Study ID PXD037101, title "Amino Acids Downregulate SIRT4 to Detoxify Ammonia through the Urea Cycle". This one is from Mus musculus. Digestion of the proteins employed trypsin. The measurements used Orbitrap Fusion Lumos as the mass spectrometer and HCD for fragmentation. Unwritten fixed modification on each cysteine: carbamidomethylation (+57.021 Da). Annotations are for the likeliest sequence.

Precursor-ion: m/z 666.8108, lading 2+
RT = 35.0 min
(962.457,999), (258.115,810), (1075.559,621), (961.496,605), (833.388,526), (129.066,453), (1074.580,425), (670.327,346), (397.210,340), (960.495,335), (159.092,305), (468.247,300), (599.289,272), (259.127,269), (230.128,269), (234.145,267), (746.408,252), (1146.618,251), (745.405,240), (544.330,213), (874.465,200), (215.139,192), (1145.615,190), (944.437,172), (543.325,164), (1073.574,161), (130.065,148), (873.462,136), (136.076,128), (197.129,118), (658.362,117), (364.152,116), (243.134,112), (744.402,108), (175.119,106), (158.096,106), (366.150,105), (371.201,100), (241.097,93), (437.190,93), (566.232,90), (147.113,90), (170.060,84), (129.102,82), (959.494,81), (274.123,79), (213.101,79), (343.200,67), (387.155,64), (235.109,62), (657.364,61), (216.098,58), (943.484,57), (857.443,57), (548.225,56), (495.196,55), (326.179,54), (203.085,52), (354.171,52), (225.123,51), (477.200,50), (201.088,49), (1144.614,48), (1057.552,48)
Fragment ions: 129.066: b2+ | 129.102: y1-H2O+ | 136.076: Y immonium | 147.113: y1+ | 234.145: y2+ | 274.123: internal AMA | 364.152: internal EYA | 366.150: internal YAM | 397.210: y3+ | 437.190: internal YAMA | 468.247: y4+ | 495.196: internal EYAM | 599.289: y5+ | 670.327: y6+ | 833.388: y7+
Potential peptides:
  GAEIEYAMAYSK | very strong
PTMs: none; Formula: C59H89N13O20S; Monoisotopic mass: 1331.6068 Da; Error: +0.2 ppm; Explained intensity: 26%; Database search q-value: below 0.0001; From protein: Myeloid-derived growth factor (Mydgf, Q9CPT4); Residues: 107-118; Protein's organism: Mus musculus